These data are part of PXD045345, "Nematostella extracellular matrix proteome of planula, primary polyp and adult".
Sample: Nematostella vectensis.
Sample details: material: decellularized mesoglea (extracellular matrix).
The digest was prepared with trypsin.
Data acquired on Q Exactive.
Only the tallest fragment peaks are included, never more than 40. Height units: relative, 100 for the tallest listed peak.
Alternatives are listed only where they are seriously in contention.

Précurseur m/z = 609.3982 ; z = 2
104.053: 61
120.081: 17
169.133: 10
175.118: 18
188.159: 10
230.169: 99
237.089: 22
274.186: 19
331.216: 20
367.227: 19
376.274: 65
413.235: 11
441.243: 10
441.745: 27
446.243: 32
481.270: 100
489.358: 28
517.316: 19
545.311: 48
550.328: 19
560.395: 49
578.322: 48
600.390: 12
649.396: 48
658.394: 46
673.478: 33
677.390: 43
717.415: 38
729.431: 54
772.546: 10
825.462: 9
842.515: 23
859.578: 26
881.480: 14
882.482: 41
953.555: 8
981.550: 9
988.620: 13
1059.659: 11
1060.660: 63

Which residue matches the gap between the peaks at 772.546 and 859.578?
The gap equals 87.032 and corresponds to serine (S), which has a residue mass of 87.032.

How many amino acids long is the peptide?
7 residues in total.

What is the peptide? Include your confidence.
[TMT6plex]-ESVIAIK[TMT6plex], probability 99%

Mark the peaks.
376.27 y1
489.36 y2
560.40 y3
673.48 y4
772.55 y5
859.58 y6
446.24 b2
545.31 b3
658.39 b4
729.43 b5
842.52 b6
331.22 a1
517.32 a3
600.39 precursor-H2O^2
230.17 whole tag

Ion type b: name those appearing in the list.
b2, b3, b4, b5 and b6.

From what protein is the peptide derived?
Uncharacterized protein (NEMVEDRAFT_v1g245671, A7SJH9), residues 196 to 202.